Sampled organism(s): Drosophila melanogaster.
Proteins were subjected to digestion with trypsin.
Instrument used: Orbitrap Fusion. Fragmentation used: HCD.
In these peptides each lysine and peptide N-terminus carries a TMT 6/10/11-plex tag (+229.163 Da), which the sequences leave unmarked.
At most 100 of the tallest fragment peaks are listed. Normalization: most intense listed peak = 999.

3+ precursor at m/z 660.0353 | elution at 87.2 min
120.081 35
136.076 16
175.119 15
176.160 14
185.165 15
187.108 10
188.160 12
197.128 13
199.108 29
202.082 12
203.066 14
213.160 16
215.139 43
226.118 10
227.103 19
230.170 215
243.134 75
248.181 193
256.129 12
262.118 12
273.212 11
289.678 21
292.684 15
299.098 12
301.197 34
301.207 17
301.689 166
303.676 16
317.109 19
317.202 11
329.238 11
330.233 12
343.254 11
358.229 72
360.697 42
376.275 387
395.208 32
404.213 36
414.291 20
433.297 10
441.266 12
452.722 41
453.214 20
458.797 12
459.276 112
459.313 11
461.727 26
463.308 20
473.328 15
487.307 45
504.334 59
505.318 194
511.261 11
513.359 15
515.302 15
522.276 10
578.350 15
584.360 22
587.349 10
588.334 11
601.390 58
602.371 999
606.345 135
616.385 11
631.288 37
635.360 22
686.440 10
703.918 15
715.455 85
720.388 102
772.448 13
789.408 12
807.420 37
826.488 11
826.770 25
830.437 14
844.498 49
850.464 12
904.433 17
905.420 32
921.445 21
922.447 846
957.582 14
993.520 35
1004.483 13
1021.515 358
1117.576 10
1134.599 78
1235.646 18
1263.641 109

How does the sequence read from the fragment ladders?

The precursor at m/z 660.0353 with charge 3+ has a neutral mass of 1977.084 Da.

y ladder (C-terminus first), start = water + proton (19.018):
y1 376.275: +357.257 = K(+229.16)
y2 505.318: +129.043 = E
y3 602.371: +97.053 = P
y4 715.455: +113.084 = L/I
y5 844.498: +129.043 = E
y6 957.582: +113.084 = L/I
Delta mass, final y ion to intact peptide (MH+): 1020.51 = a gap, left open

Stepping through the b ions from the N-terminus, beginning from a proton (1.007):
b1 358.229: +357.222 = Q with the terminal +229.16
b2 459.276: +101.047 = T
b3 606.345: +147.069 = F
b4 720.388: +114.043 = N
b5 807.420: +87.032 = S
b6 922.447: +115.027 = D
b7 1021.515: +99.068 = V
b8 1134.599: +113.084 = L/I
b9 1263.641: +129.042 = E

Peptide: QTFNSDVLEIPEK | calculated mass: 1977.082 Da. These steps cannot tell L from I.

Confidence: 99%
Ion assignments: 376.275 -> y(1)+, 505.318 -> y(2)+, 602.371 -> y(3)+, 301.689 -> y(3)++, 715.455 -> y(4)+, 844.498 -> y(5)+, 957.582 -> y(6)+, 358.229 -> b(1)+, 459.276 -> b(2)+, 606.345 -> b(3)+, 720.388 -> b(4)+, 807.420 -> b(5)+, 922.447 -> b(6)+, 1021.515 -> b(7)+, 1134.599 -> b(8)+, 1263.641 -> b(9)+, 487.307 -> y(2)-H2O+, 584.360 -> y(3)-H2O+, 292.684 -> y(3)-H2O++, 826.488 -> y(5)-H2O+, 441.266 -> b(2)-H2O+, 588.334 -> b(3)-H2O+, 789.408 -> b(5)-H2O+, 904.433 -> b(6)-H2O+, 905.420 -> b(6)-NH3+, 1004.483 -> b(7)-NH3+, 1117.576 -> b(8)-NH3+, 330.233 -> a(1)+, 578.350 -> a(3)+, 993.520 -> a(7)+, 1235.646 -> a(9)+, 185.165 -> int. VL-CO, 199.108 -> int. PE-CO, 202.082 -> int. NS, 203.066 -> int. SD, 213.160 -> int. VL, 215.139 -> int. LE-CO, 227.103 -> int. PE, 243.134 -> int. LE, 262.118 -> int. FN, 299.098 -> int. NSD-H2O, 317.109 -> int. NSD, 120.081 -> F immonium, 230.170 -> whole tag